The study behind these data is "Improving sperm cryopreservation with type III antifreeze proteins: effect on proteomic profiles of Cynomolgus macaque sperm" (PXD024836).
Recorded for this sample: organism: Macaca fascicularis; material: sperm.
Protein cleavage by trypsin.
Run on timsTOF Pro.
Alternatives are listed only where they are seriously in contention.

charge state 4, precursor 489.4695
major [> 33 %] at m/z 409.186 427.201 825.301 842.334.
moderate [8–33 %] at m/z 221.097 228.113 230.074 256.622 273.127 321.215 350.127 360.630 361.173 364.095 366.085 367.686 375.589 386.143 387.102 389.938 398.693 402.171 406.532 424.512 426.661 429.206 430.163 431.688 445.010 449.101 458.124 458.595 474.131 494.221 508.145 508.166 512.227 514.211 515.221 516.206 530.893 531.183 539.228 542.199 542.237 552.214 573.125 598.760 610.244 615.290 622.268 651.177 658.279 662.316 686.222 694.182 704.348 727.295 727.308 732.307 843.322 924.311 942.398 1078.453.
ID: FSIQHTYHVDANDHDR
Certainty: 70%
Precursor neutral mass: 1953.849 Da
Interpreted peaks: 842.334: y7+, 427.201: y3+, 825.301: y7-NH3+, 409.186: y3-H2O+, 727.308: y6+, 1078.453: y9+, 542.237: y4+, 515.221: internal YHVD